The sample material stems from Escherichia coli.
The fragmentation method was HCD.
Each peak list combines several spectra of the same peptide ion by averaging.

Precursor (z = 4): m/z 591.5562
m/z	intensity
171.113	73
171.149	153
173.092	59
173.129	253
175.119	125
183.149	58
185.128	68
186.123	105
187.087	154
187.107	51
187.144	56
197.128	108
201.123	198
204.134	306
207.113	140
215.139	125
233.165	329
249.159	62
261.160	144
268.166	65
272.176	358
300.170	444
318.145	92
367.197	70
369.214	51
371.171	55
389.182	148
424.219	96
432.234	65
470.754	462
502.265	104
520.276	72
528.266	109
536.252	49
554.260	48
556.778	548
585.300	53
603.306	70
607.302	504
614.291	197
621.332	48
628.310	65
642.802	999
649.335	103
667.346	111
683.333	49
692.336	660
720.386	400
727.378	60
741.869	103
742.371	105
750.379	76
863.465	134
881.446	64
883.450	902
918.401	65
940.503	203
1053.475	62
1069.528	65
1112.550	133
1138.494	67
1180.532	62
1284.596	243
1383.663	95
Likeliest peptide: IFSFTALTVVGDGN(deam)GRVGFGYGK, probability 0.99
Residues whose order the peaks leave open: I1-F2, S3-A6, L7-T8, G15-R16, G18-F19, G22-K23
Peak identities: 173.092 (internal TA) | 173.129 (internal TV-CO) | 185.128 (internal AL) | 186.123 (y2-H2O) | 187.107 (y2-NH3) | 187.144 (internal LT-CO) | 197.128 (internal LT-H2O) | 201.123 (internal TV) | 204.134 (y2) | 215.139 (internal LT) | 233.165 (a2) | 261.160 (b2) | 367.197 (y3) | 424.219 (y4) | 470.754 (y9^2+) | 528.266 (y10^2+) | 554.260 (y5-NH3) | 556.778 (y11^2+) | 614.291 (y12^2+) | 628.310 (y6) | 642.802 (y13^2+) | 649.335 (b6-H2O) | 667.346 (b6) | 683.333 (y14-H2O^2+) | 692.336 (y14^2+) | 727.378 (y7) | 741.869 (y15^2+) | 742.371 (y15^2+ M+1) | 863.465 (b8-H2O) | 940.503 (y9) | 1112.550 (y11) | 1284.596 (y13) | 1383.663 (y14)